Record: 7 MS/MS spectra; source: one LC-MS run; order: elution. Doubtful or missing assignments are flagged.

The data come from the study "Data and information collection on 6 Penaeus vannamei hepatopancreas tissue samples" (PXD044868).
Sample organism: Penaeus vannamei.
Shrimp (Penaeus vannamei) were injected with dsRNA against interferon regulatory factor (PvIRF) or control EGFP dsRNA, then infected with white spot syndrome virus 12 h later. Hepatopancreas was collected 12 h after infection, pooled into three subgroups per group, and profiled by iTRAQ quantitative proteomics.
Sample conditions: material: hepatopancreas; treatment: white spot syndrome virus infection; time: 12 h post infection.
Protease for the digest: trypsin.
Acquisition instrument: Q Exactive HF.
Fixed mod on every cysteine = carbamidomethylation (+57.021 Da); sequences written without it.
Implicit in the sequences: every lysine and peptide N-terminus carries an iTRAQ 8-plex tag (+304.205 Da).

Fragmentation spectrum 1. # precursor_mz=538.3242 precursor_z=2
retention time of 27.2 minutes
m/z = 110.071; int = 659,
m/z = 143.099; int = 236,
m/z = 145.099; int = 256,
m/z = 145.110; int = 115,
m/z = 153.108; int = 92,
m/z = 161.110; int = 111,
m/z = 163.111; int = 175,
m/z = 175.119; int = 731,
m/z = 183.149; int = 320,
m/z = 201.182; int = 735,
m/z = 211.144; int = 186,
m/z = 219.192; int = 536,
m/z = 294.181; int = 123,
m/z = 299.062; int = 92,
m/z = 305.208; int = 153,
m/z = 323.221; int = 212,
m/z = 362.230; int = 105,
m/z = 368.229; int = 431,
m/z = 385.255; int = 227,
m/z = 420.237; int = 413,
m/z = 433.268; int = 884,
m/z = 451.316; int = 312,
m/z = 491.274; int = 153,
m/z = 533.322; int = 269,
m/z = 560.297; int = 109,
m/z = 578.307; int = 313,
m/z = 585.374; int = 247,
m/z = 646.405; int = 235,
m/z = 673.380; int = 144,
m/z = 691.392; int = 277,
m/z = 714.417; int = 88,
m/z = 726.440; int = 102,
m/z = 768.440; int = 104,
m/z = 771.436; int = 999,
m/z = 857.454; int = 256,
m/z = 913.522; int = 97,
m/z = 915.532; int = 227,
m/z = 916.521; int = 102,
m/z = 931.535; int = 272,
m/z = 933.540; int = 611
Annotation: y1 = 175.119, b1 = 362.230, y3-NH3 = 368.229, y3 = 385.255, b2 = 491.274, b3-H2O = 560.297, b3 = 578.307, y5 = 585.374, b4-H2O = 673.380, b4 = 691.392, y6 = 714.417
Peptide call: GESIPIR
Probability correct: 95%
Modifications: only the fixed ones | Species: Penaeus vannamei | Observed mass: 1074.634 Da

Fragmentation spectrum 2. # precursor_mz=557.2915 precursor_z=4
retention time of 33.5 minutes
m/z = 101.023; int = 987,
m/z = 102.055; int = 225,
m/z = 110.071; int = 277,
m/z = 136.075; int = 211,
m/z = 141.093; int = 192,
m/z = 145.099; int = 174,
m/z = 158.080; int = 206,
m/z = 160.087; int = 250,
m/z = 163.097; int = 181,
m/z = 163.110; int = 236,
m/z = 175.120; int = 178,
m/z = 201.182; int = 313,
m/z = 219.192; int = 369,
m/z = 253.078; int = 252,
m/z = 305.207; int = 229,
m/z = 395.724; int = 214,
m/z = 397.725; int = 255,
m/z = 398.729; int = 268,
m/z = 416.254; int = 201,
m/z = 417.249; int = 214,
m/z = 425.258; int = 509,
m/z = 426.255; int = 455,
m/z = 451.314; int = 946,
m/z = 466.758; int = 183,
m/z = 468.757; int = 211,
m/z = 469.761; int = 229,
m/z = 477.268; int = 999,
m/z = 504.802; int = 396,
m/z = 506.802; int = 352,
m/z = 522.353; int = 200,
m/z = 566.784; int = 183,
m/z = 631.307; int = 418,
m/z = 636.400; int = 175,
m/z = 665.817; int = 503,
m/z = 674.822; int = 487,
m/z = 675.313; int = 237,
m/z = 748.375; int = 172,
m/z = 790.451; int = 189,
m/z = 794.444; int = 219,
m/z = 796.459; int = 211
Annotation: Imm-E = 102.055, y1 = 451.314, y2 = 522.353, b7++ = 566.784, b8++ = 631.307, y3 = 636.400, b9-H2O++ = 665.817, b9++ = 674.822
Peptide call: RPWDDGTESLENAK
Probability correct: 90%
Modifications: only the fixed ones | Species: Penaeus vannamei | Observed mass: 2225.137 Da

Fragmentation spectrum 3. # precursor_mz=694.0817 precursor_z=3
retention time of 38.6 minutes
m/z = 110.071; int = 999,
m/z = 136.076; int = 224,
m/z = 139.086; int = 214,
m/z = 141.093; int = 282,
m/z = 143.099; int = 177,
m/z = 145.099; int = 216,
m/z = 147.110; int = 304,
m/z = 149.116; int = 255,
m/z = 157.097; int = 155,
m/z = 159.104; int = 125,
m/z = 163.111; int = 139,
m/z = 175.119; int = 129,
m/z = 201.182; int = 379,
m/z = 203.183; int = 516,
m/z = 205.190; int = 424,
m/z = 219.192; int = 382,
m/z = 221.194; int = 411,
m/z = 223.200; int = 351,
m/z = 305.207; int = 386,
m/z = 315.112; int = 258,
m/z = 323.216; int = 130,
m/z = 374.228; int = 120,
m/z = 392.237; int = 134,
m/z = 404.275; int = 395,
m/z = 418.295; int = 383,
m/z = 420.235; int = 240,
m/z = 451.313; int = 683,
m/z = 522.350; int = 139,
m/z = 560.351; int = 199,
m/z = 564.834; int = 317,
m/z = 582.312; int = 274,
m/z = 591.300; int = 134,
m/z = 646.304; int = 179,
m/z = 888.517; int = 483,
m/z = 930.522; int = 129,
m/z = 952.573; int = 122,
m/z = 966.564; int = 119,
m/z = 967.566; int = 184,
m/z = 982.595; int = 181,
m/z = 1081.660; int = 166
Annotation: b1 = 392.237, y1 = 451.313, b8++ = 564.834, y6 = 952.573
Peptide call: SIGVVRPDGITMVK
Probability correct: 60%
Observed mass: 2079.223 Da

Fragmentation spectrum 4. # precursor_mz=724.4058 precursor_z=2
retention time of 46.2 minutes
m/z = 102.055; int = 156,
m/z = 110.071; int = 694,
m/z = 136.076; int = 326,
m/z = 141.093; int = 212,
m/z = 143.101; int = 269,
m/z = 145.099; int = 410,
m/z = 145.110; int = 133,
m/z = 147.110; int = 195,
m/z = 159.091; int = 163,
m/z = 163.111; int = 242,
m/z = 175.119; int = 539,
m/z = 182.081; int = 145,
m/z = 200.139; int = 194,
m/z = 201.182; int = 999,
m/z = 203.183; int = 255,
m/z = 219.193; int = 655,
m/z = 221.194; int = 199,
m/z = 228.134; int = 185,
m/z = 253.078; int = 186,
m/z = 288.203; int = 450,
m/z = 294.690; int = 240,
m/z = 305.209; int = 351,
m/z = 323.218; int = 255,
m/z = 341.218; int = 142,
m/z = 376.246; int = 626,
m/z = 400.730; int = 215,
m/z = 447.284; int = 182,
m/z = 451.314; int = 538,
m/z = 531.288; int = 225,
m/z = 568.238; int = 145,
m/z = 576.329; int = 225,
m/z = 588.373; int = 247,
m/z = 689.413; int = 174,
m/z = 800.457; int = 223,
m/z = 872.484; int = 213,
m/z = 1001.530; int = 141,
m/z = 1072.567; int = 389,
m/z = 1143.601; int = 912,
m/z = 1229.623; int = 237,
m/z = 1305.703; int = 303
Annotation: Imm-E = 102.055, y1 = 175.119, y2 = 288.203, b1 = 376.246, b2 = 447.284, y4 = 531.288, b3 = 576.329, b4 = 689.413, y7 = 872.484, y8 = 1001.530, y9 = 1072.567
Peptide call: AAELVENELR
Probability correct: 99%
Modifications: only the fixed ones | Species: Penaeus vannamei | Observed mass: 1446.797 Da

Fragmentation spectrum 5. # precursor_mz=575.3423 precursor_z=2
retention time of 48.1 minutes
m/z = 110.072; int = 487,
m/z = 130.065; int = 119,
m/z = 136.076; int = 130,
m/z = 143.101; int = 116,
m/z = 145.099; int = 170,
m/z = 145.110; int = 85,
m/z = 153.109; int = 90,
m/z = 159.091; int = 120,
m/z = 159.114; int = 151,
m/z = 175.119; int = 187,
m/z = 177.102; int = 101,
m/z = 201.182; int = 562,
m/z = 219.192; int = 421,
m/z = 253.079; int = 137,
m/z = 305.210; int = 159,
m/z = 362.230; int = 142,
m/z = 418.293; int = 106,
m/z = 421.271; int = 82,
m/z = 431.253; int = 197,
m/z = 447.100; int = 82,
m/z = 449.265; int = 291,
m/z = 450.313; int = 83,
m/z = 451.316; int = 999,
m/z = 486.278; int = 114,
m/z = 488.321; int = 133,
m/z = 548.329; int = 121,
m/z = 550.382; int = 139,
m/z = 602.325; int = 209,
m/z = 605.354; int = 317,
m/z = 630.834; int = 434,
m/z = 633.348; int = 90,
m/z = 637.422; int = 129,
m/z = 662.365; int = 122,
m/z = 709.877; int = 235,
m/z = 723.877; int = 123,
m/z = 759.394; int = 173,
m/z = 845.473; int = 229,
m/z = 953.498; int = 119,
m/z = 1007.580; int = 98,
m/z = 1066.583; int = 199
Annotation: y1 = 175.119, cleaved tag = 305.210, b1 = 418.293, y4 = 488.321, b3 = 662.365
Peptide call: LEDILSR
Probability correct: 80%
Observed mass: 1148.670 Da
Probable co-eluting peptide: GSVGFGSGLHGWAFSVK (4+), giving b2 = 449.265, y1 = 451.316, y2 = 550.382, b4 = 605.354, y3 = 637.422, b8 = 953.498, b9 = 1066.583

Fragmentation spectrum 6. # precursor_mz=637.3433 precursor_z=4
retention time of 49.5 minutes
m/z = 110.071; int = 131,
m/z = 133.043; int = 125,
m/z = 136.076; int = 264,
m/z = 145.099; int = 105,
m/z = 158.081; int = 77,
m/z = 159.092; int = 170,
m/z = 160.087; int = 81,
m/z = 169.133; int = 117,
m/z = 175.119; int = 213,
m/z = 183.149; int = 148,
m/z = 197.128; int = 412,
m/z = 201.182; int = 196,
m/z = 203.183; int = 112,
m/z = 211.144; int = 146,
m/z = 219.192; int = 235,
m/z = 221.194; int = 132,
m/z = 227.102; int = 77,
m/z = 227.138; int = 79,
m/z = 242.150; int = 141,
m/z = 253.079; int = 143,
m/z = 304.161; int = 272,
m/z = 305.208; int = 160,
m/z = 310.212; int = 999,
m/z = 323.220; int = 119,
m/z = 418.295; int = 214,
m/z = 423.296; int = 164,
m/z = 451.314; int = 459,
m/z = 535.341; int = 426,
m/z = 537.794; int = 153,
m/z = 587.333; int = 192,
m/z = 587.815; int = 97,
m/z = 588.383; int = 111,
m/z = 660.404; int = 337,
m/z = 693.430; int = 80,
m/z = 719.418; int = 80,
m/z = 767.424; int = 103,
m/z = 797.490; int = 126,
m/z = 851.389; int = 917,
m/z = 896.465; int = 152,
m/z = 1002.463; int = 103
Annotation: Imm-H = 110.071, Imm-C(cam) = 133.043, b1 = 418.295, y1 = 451.314, y7++ = 537.794, y8++ = 587.333, y2 = 588.383, b4 = 767.424, b5 = 896.465
Peptide call: ISFDEFCAVVGNTDVHK
Probability correct: 90%
Modifications: only the fixed ones | Species: Penaeus vannamei | Observed mass: 2545.344 Da

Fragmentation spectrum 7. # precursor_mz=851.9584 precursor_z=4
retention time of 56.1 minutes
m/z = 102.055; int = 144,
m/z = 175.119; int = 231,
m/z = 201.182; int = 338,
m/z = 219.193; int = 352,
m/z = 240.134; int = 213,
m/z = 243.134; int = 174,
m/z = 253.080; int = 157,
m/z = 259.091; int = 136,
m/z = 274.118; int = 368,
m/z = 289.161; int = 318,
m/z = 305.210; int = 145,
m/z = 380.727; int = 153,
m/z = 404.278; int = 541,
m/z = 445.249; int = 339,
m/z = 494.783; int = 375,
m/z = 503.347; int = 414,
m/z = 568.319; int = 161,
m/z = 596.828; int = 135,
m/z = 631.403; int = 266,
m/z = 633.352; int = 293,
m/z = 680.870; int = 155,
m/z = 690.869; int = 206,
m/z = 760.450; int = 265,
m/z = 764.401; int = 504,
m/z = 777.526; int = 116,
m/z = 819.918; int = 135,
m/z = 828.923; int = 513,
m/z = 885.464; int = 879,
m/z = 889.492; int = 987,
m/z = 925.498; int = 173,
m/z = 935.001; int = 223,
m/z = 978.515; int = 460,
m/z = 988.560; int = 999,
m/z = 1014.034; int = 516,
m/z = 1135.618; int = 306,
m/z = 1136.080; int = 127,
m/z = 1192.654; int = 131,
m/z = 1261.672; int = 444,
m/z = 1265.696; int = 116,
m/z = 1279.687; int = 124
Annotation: Imm-E = 102.055, y1 = 175.119, int. LE = 243.134, int. EE = 259.091, cleaved tag = 305.210, b1 = 404.278, b2 = 503.347, b3 = 631.403, y8++ = 633.352, y9++ = 690.869, b4 = 760.450, y10++ = 764.401, y4 = 777.526, y11-H2O++ = 819.918, y11++ = 828.923, y12++ = 885.464, b5 = 889.492, y13++ = 935.001, y14++ = 978.515, b6 = 988.560, y15++ = 1014.034, b7 = 1135.618, b8 = 1192.654, b9-H2O = 1261.672, y8 = 1265.696, b9 = 1279.687
Peptide call: VVQEEVFGSVASVLEFDTEEEAVKR
Probability correct: 99%
Modifications: only the fixed ones | Observed mass: 3403.804 Da